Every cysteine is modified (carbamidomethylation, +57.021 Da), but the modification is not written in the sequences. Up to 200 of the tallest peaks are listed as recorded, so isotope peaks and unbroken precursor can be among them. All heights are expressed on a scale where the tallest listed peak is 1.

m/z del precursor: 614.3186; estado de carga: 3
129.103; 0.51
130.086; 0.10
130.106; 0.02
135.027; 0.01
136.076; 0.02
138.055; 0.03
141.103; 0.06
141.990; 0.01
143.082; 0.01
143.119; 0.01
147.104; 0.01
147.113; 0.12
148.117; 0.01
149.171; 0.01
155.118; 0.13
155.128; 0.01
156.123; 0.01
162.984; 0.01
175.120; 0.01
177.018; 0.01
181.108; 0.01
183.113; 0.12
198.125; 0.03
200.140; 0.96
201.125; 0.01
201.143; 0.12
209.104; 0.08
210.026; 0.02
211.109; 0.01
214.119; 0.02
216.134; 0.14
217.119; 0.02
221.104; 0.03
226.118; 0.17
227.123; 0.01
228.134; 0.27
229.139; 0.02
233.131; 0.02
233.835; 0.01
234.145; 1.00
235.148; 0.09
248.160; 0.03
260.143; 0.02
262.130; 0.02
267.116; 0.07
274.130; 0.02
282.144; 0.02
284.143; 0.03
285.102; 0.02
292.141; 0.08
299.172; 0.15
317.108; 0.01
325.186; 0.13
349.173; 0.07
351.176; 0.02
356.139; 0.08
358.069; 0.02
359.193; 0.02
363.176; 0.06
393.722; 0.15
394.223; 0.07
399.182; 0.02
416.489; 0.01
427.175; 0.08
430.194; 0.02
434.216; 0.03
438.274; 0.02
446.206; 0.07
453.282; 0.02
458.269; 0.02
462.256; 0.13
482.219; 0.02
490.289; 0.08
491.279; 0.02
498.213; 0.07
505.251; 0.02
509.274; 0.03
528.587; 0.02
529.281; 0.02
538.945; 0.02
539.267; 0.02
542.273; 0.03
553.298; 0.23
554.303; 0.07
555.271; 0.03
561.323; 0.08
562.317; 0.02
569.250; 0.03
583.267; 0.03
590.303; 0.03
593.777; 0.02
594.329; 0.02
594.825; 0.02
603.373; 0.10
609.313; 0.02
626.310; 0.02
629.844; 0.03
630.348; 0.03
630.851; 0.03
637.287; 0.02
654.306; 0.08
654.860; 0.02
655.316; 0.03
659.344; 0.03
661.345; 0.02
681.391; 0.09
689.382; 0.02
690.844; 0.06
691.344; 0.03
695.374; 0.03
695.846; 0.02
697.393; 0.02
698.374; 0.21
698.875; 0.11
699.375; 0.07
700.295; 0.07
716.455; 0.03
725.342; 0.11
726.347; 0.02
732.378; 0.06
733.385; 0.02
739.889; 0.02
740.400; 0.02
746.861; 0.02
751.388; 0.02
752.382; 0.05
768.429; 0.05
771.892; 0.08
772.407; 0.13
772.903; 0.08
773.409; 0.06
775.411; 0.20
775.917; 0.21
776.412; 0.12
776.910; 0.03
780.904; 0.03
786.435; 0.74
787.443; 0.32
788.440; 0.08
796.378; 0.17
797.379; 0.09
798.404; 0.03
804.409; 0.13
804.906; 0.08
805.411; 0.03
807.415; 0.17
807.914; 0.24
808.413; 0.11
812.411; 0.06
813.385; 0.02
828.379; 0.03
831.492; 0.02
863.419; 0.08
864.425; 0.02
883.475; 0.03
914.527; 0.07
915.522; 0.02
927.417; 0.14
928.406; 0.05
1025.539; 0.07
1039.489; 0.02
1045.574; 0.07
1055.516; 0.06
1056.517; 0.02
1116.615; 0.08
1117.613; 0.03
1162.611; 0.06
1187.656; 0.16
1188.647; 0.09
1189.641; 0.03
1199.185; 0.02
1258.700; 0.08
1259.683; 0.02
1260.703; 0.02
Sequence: NIAM[Oxidation]HAAAMKPQVLDSK - almost certain
Mods: oxidation on M4
Mass error: +0.2 ppm
Protein: Elongation factor Ts (tsf, A0A438ZK45)
Taxon: Helicobacter pylori
Peak labels: 147.113 = y1 | 234.145 = y2 | 349.173 = y3 | 462.256 = y4 | 561.323 = y5 | 689.382 = y6 | 786.435 = y7 | 393.722 = y7(2+) | 914.527 = y8 | 1045.574 = y9 | 1116.615 = y10 | 1187.656 = y11 | 594.329 = y11(2+) | 1258.700 = y12 | 629.844 = y12(2+) | 698.374 = y13(2+) | 771.892 = y14(2+) | 807.415 = y15(2+) | 228.134 = b2 | 299.172 = b3 | 446.206 = b4 | 583.267 = b5 | 292.141 = b5(2+) | 654.306 = b6 | 725.342 = b7 | 363.176 = b7(2+) | 796.378 = b8 | 927.417 = b9 | 1055.516 = b10 | 804.409 = b15(2+) | 129.103 = y1-H2O | 130.086 = y1-NH3 | 216.134 = y2-H2O | 217.119 = y2-NH3 | 768.429 = y7-H2O | 739.889 = y14-CH4SO(2+) | 775.411 = y15-CH4SO(2+) | 798.404 = y15-H2O(2+) | 211.109 = b2-NH3 | 282.144 = b3-NH3 | 590.303 = b6-CH4SO | 661.345 = b7-CH4SO | 732.378 = b8-CH4SO | 863.419 = b9-CH4SO | 200.140 = a2 | 555.271 = a5 | 626.310 = a6 | 143.082 = int AA | 181.108 = int HA-CO | 198.125 = int PQ-CO | 209.104 = int HA | 214.119 = int AAA | 226.118 = int PQ | 260.143 = int MK | 285.102 = int M[Oxidation]H | 325.186 = int PQV | 351.176 = int HAAA | 356.139 = int AM[Oxidation]H | 427.175 = int AM[Oxidation]HA | 438.274 = int PQVL | 453.282 = int KPQV | 553.298 = int PQVLD | 130.106 = y1-H2O 13C | 148.117 = y1 13C | 201.143 = a2 13C | 227.123 = int PQ 13C | 229.139 = b2 13C | 235.148 = y2 13C | 394.223 = y7(2+) 13C | 554.303 = int PQVLD 13C | 594.825 = y11(2+) 13C | 630.348 = y12(2+) 13C | 630.851 = y12(2+) 13C2 | 698.875 = y13(2+) 13C | 699.375 = y13(2+) 13C2 | 726.347 = b7 13C | 733.385 = b8-CH4SO 13C | 775.917 = y15-CH4SO(2+) 13C | 776.412 = y15-CH4SO(2+) 13C2 | 776.910 = y15-CH4SO(2+) 13C3 | 787.443 = y7 13C | 788.440 = y7 13C2 | 797.379 = b8 13C | 804.906 = b15(2+) 13C | 805.411 = b15(2+) 13C2 | 807.914 = y15(2+) 13C | 808.413 = y15(2+) 13C2 | 864.425 = b9-CH4SO 13C | 915.522 = y8 13C | 1056.517 = b10 13C | 1117.613 = y10 13C

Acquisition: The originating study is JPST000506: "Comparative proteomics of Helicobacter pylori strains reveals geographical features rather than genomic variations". Bacterial cell lysates digested with trypsin, with phosphopeptide analysis; LC-MS/MS on Q Exactive and TripleTOF 5600 instruments. Experimental condition: organism: Helicobacter pylori. The protease here was trypsin.